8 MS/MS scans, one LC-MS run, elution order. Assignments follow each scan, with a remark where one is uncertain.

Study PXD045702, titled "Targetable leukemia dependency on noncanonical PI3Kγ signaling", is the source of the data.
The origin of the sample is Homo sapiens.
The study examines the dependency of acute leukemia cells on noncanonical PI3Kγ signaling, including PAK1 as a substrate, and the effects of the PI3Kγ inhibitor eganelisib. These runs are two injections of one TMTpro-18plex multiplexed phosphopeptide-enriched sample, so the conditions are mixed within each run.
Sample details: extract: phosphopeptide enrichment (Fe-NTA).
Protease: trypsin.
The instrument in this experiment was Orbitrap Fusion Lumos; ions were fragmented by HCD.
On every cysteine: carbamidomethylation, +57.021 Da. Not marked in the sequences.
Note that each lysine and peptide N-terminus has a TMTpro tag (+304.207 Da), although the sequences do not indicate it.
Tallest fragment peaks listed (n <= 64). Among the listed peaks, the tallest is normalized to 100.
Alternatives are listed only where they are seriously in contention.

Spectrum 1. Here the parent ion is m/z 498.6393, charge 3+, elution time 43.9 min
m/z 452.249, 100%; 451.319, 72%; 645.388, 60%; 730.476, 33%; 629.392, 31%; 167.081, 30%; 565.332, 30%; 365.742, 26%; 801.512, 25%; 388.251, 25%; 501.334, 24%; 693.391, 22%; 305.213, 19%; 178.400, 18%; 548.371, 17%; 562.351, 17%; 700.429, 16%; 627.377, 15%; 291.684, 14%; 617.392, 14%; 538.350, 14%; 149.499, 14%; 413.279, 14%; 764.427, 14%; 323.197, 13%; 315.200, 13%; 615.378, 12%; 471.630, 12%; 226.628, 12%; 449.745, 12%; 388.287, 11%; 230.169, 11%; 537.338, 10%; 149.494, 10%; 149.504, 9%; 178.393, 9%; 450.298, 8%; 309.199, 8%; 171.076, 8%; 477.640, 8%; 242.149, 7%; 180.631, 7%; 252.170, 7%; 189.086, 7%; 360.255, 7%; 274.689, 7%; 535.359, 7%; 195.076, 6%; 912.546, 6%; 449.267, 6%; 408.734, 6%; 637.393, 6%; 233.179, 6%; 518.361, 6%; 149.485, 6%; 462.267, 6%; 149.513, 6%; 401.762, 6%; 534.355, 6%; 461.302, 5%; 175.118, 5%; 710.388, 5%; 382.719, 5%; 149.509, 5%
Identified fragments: {"451.319": "y1 +K", "548.371": "y2 +P", "274.689": "y2++", "617.392": "y3 +S[Dehydrated]", "309.199": "y3++", "730.476": "y4 +I", "365.742": "y4++", "801.512": "y5 +A", "452.249": "b1 +M[Oxidation]", "565.332": "b2 +L", "693.391": "b3 +Q", "764.427": "b4 +A", "912.546": "y6-NH3", "501.334": "b2-CH4SO", "629.392": "b3-CH4SO", "700.429": "b4-CH4SO", "537.338": "a2", "305.213": "tag ion"}
Candidate: M[Oxidation]LQAIS[Dehydrated]PK
Confidence: favoured
Competing matches: M[Oxidation]LQALS[Dehydrated]PK [outside chance]
Mass alone cannot separate the I and L versions.

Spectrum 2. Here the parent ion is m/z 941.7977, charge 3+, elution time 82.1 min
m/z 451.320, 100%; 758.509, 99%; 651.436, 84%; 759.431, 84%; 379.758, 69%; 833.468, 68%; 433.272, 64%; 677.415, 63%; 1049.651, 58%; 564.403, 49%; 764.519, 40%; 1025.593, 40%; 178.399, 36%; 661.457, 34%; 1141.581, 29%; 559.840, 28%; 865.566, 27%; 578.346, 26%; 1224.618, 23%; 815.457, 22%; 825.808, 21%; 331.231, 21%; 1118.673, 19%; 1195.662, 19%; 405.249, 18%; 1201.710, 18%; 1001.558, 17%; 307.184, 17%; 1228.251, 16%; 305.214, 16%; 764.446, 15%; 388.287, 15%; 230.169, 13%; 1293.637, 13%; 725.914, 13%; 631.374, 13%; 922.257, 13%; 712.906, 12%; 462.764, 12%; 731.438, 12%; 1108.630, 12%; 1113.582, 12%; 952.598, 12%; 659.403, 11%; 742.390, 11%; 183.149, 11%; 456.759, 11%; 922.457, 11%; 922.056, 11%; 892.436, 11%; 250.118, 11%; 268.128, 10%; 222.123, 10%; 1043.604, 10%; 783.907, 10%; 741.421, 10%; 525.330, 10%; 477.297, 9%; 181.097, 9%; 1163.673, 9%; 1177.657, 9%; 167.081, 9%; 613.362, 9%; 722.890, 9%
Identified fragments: {"451.320": "y1 +K", "564.403": "y2 +L", "651.436": "y3 +S", "764.519": "y4 +L", "865.566": "y5 +T", "952.598": "y6 +S", "1049.651": "y7 +P", "525.330": "y7++", "477.297": "b2 +TA", "578.346": "b3 +T", "677.415": "b4 +V", "764.446": "b5 +S", "1141.581": "b8 +S[Phospho]PL", "1118.673": "y8-H3PO4", "559.840": "y8-H3PO4++", "742.390": "y11-H3PO4++", "659.403": "b4-H2O", "833.468": "b6-H3PO4", "1043.604": "b8-H3PO4", "1224.618": "b9-H2O", "1113.582": "a8", "305.214": "tag ion"}
Candidate: TATVSS[Phospho]PLTSPT[Phospho]S[Phospho]PSTLSLK
Confidence: uncertain
Competing matches: TATVSS[Phospho]PLT[Phospho]SPTS[Phospho]PSTLSLK [outside chance]
The doubt is over which residue is modified.
Protein's organism: Homo sapiens

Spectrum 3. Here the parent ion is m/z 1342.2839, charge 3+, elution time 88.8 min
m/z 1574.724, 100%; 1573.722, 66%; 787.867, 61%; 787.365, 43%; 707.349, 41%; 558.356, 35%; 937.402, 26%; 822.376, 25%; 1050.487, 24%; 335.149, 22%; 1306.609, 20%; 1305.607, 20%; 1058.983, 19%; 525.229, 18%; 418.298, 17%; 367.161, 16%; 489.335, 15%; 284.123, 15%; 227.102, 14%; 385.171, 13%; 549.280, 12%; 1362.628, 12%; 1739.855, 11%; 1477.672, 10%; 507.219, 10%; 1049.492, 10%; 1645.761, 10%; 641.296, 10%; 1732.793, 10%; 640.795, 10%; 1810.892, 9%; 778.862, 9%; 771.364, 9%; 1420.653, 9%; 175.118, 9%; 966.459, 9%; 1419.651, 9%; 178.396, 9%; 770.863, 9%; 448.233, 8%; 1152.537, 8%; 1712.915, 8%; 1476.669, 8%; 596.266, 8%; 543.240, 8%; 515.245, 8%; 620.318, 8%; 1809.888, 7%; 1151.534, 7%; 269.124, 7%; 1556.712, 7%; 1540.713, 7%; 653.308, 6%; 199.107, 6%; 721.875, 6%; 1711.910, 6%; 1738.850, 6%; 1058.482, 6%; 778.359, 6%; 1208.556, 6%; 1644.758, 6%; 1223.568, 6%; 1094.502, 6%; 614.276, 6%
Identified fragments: {"175.118": "y1 +R", "335.149": "y2 +C", "448.233": "y3 +I", "549.280": "y4 +T", "620.318": "y5 +A", "707.349": "y6 +S", "822.376": "y7 +D", "937.402": "y8 +D", "1050.487": "y9 +L", "1151.534": "y10 +T", "1208.556": "y11 +G", "1305.607": "y12 +P", "653.308": "y12++", "1362.628": "y13 +G", "1419.651": "y14 +G", "1476.669": "y15 +G", "1573.722": "y16 +P", "787.365": "y16++", "1644.758": "y17 +A", "1058.482": "y22++", "418.298": "b1 +L", "489.335": "b2 +A", "596.266": "y11-NH3++", "1556.712": "y16-NH3", "778.359": "y16-H2O++", "558.356": "b3-H3PO4", "966.459": "b7-H3PO4", "1540.713": "b13-H3PO4", "1738.850": "b15-H3PO4", "1809.888": "b16-H3PO4", "199.107": "internal-PE-CO", "227.102": "internal-PE", "269.124": "internal-PGGG", "284.123": "internal-PEG", "385.171": "internal-PEGT", "543.240": "internal-PEGTSA", "778.862": "y16-H2O++ isotope", "787.867": "y16++ isotope", "1058.983": "y22++ isotope", "1152.537": "y10 isotope", "1306.609": "y12 isotope", "1420.653": "y14 isotope", "1477.672": "y15 isotope", "1574.724": "y16 isotope", "1645.761": "y17 isotope", "1739.855": "b15-H3PO4 isotope", "1810.892": "b16-H3PO4 isotope"}
Candidate: LAS[Phospho]PSGS[Phospho]TSSGLEVVAPEGTSAPGGGPGTLDDSATICR isolated at M+2
Confidence: outside chance
Competing matches: LAS[Phospho]PS[Phospho]GSTSSGLEVVAPEGTSAPGGGPGTLDDSATICR isolated at M+2 [outside chance]; LAS[Phospho]PSGSTSS[Phospho]GLEVVAPEGTSAPGGGPGTLDDSATICR isolated at M+2 [outside chance]; LAS[Phospho]PSGSTS[Phospho]SGLEVVAPEGTSAPGGGPGTLDDSATICR isolated at M+2 [outside chance]
The doubt is over which residue is modified.
Protein's organism: Homo sapiens

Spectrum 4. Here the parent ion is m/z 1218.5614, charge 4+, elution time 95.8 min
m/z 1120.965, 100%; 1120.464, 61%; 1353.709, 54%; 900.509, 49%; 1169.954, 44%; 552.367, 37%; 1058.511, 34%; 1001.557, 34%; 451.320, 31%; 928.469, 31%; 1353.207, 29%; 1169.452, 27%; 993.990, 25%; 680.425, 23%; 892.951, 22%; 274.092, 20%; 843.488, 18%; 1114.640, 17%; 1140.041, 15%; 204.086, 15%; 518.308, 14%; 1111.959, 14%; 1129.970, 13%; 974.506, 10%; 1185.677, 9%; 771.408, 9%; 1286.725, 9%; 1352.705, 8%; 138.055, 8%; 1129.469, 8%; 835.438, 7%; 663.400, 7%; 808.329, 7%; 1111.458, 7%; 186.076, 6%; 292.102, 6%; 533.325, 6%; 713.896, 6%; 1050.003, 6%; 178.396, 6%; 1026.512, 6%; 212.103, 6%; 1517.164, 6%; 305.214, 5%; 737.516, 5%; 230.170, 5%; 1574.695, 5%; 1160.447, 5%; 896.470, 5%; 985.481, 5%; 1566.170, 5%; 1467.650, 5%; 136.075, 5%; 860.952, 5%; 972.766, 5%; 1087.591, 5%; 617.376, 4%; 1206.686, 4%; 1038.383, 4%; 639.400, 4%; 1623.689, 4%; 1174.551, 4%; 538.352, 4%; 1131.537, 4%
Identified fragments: {"451.320": "y1 +K", "552.367": "y2 +T", "680.425": "y3 +Q", "843.488": "y4 +Y", "900.509": "y5 +G", "1001.557": "y6 +T", "1114.640": "y7 +L", "1185.677": "y8 +A", "1286.725": "y9 +T", "737.516": "b1 +K", "713.896": "b7++", "771.408": "b8++ +D", "835.438": "b9++ +Q", "892.951": "b10++ +D", "928.469": "b11++ +A", "993.990": "b12++ +M", "1058.511": "b13++ +E", "1140.041": "b14++ +Y", "663.400": "y3-NH3", "985.481": "b12-NH3++", "1050.003": "b13-NH3++", "1131.537": "b14-NH3++", "1174.551": "b15-H3PO4++", "136.075": "immonium Y", "305.214": "tag ion"}
Candidate: KGELM[Oxidation]ENDQDAMEYS[Phospho]S[Phospho]EEEEVDLQTALTGYQTK isolated at M+1
Confidence: probable
Modified residues: oxidation on M5, phosphorylation on S15 and phosphorylation on S16; Calculated monoisotopic mass: 4869.1996 Da; Matched intensity: 43%; Bonds covered: 18 of 32; Protein's organism: Homo sapiens; Order not fixed by the main ion series: G2-N7, S15-Q24

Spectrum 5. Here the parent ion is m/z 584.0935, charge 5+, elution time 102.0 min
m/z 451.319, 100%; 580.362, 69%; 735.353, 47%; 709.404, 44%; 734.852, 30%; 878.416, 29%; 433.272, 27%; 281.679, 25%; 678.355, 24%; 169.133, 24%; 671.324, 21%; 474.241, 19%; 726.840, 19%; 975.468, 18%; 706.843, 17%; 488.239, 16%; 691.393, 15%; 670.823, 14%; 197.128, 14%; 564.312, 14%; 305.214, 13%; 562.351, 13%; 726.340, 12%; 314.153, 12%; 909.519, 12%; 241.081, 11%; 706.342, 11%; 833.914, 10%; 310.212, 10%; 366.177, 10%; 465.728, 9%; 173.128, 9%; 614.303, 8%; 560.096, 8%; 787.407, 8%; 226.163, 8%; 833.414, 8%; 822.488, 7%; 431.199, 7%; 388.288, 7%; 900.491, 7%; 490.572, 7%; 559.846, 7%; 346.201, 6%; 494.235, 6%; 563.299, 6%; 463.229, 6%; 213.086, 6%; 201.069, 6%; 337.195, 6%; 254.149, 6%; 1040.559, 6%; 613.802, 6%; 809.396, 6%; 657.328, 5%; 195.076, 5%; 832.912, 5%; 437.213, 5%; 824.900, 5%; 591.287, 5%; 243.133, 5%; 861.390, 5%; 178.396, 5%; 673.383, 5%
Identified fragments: {"451.319": "y1 +K", "226.163": "y1++", "580.362": "y2 +E", "709.404": "y3 +E", "822.488": "y4 +I", "909.519": "y5 +S", "1040.559": "y6 +M", "433.272": "b1 +Q", "564.312": "b2 +M", "678.355": "b3 +N", "809.396": "b4 +M", "562.351": "y2-H2O", "281.679": "y2-H2O++", "691.393": "y3-H2O", "346.201": "y3-H2O++", "878.416": "b5-H3PO4", "975.468": "b6-H3PO4", "169.133": "internal-PV-CO", "197.128": "internal-PV", "243.133": "internal-IE", "254.149": "internal-GPV", "310.212": "internal-PVI", "366.177": "internal-PPGN", "437.213": "internal-PPGNA", "463.229": "internal-PPPGN", "494.235": "internal-PPGNAG", "305.214": "tag ion"}
Candidate: QMNMS[Phospho]PPPGNAGPVIMSIEEK isolated at M+1
Confidence: secure
Modified residues: phosphorylation on S5; Calculated monoisotopic mass: 2914.4289 Da; Matched intensity: 57%; Bonds covered: 10 of 20; Order not fixed by the main ion series: S5-I15

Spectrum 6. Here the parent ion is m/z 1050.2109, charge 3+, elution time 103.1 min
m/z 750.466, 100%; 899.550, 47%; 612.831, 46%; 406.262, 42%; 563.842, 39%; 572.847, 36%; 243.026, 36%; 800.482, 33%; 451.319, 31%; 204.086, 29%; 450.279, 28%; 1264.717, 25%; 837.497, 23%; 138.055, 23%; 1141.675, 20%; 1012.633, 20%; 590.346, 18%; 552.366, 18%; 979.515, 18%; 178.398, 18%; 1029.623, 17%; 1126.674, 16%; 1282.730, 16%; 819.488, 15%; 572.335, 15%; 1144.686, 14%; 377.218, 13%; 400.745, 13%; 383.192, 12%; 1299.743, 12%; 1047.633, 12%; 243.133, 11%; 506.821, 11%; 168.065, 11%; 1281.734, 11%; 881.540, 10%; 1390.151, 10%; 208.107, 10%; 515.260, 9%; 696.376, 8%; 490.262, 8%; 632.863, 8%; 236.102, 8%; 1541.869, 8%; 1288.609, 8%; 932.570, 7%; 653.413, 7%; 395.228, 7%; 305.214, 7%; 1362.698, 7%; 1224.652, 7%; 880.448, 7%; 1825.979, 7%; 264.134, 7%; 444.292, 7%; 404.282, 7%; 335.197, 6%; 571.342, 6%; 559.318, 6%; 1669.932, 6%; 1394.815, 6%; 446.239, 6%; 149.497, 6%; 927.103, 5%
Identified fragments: {"451.319": "y1 +K", "552.366": "y2 +T", "653.413": "y3 +T", "750.466": "y4 +P", "1224.652": "y8", "612.831": "y8++", "406.262": "b1 +T", "590.346": "b3 +PS", "800.482": "b5 +PL", "899.550": "b6 +V", "1012.633": "b7 +L", "1141.675": "b8 +E", "1299.743": "b10 +GT", "1541.869": "b12 +IE", "1669.932": "b13 +Q", "819.488": "y5-H3PO4", "932.570": "y6-H3PO4", "1029.623": "y7-H3PO4", "1126.674": "y8-H3PO4", "563.842": "y8-H3PO4++", "572.335": "b3-H2O", "881.540": "b6-H2O", "1281.734": "b10-H2O", "1394.815": "b11-H2O", "1825.979": "b15-H3PO4", "243.133": "internal-LE", "395.228": "internal-PSPL", "305.214": "tag ion", "1282.730": "b10-H2O isotope"}
Candidate: TPSPLVLEGTIEQSS[Phospho]PPLS[Phospho]PTTK isolated at M+1
Confidence: favoured
Competing matches: TPSPLVLEGTIEQS[Phospho]SPPLS[Phospho]PTTK isolated at M+1 [outside chance]
The doubt is over which residue is modified.
Protein's organism: Homo sapiens

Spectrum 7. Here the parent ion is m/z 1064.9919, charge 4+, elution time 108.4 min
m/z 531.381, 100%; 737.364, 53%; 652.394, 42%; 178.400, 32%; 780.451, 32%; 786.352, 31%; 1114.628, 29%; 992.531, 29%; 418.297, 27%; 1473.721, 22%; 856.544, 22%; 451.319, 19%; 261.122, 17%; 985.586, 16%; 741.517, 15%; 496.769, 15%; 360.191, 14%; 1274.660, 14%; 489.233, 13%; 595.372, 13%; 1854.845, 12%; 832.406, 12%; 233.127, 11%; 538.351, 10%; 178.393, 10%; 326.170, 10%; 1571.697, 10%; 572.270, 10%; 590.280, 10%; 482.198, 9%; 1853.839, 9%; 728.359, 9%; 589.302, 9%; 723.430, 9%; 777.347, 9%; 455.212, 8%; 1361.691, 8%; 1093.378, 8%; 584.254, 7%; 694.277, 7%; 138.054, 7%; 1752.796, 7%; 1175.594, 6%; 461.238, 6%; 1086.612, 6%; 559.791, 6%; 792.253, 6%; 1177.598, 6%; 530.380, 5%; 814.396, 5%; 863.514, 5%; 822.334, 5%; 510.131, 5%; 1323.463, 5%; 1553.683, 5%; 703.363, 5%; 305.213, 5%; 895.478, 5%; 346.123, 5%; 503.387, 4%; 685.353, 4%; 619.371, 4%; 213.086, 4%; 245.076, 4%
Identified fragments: {"451.319": "y1 +K", "538.351": "y2 +S", "595.372": "y3 +G", "652.394": "y4 +G", "723.430": "y5 +A", "780.451": "y6 +G", "895.478": "y7 +D", "992.531": "y8 +P", "496.769": "y8++", "1571.697": "y15", "786.352": "y15++", "418.297": "b1 +L", "531.381": "b2 +I", "741.517": "b4 +PL", "856.544": "b5 +D", "985.586": "b6 +E", "1114.628": "b7 +E", "1274.660": "b8 +C", "1361.691": "b9 +S", "1752.796": "b12 +M[Oxidation]DE", "1853.839": "b13 +T", "559.791": "y10-H3PO4++", "1175.594": "y11-H3PO4", "1473.721": "y15-H3PO4", "1553.683": "y15-H2O", "737.364": "y15-H3PO4++", "777.347": "y15-H2O++", "503.387": "a2", "213.086": "internal-PD", "233.127": "internal-PY-CO", "245.076": "internal-DE", "261.122": "internal-PY", "326.170": "internal-PLD", "346.123": "internal-DET", "360.191": "internal-PYV", "455.212": "internal-PLDE", "461.238": "internal-TPYV", "489.233": "internal-PYVE", "510.131": "internal-CSM[Oxidation]D", "584.254": "internal-PLDEE", "590.280": "internal-PYVET", "703.363": "internal-PYVETL", "305.213": "tag ion", "1854.845": "b13 isotope"}
Candidate: LIPLDEECSM[Oxidation]DETPYVETLEPGGSGGS[Phospho]PDGAGGSK isolated at M+1
Confidence: secure
Modified residues: oxidation on M10 and phosphorylation on S27; Calculated monoisotopic mass: 4254.9359 Da; Matched intensity: 81%; Bonds covered: 19 of 34; Protein's organism: Homo sapiens; Order not fixed by the main ion series: P3-L4, M10-E12, P14-E20, P21-S27

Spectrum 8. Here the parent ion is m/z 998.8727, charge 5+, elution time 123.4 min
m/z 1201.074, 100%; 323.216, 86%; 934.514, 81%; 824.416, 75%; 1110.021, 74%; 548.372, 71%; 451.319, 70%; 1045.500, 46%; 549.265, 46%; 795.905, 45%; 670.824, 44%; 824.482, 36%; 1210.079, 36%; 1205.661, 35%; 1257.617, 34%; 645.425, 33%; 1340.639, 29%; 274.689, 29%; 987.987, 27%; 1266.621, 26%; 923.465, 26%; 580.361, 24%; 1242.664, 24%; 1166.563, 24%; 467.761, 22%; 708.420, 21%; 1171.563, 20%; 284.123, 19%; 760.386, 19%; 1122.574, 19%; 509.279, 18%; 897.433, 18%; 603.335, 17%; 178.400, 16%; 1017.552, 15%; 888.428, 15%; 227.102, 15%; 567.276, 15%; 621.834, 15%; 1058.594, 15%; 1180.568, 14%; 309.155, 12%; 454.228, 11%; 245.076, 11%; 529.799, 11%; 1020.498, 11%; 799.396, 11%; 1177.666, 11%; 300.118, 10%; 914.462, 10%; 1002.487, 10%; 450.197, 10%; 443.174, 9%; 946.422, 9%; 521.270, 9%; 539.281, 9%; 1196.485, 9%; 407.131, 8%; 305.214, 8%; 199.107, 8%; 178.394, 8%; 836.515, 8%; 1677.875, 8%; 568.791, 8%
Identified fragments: {"451.319": "y1 +K", "580.361": "y2 +E", "708.420": "y3 +Q", "934.514": "y5 +PE", "467.761": "y5++", "1340.639": "y8 +PQT[Phospho]", "670.824": "y8++", "946.422": "y13++", "824.482": "b5", "1058.594": "b7 +PH", "529.799": "b7++", "1205.661": "b8 +F", "603.335": "b8++", "760.386": "b11++ +PGC", "795.905": "b12++ +A", "824.416": "b13++ +G", "923.465": "b15++ +PT", "987.987": "b16++ +E", "1045.500": "b17++ +D", "1110.021": "b18++ +E", "1166.563": "b19++ +L", "1210.079": "b20++ +S", "1266.621": "b21++ +L", "1017.552": "y6-H3PO4", "509.279": "y6-H3PO4++", "549.265": "y6-H2O++", "1242.664": "y8-H3PO4", "621.834": "y8-H3PO4++", "897.433": "y13-H3PO4++", "1180.568": "y19-H3PO4++", "914.462": "b15-H2O++", "1201.074": "b20-H2O++", "1257.617": "b21-H2O++", "1177.666": "a8", "199.107": "internal-PT", "227.102": "internal-PE", "245.076": "internal-ED", "284.123": "internal-PEG", "407.131": "internal-PQT[Phospho]", "443.174": "internal-PTED", "567.276": "internal-PEGPSV", "305.214": "tag ion"}
Candidate: FATSLPHFPGCAGPTEDELSLPEGPSVPSS[Phospho]SLPQT[Phospho]PEQEK isolated at M+1
Confidence: uncertain
Competing matches: FATSLPHFPGCAGPTEDELSLPEGPSVPS[Phospho]SSLPQT[Phospho]PEQEK isolated at M+1 [uncertain]; FATSLPHFPGCAGPTEDELSLPEGPSVPSSS[Phospho]LPQT[Phospho]PEQEK isolated at M+1 [outside chance]
The doubt is over which residue is modified.
Protein's organism: Homo sapiens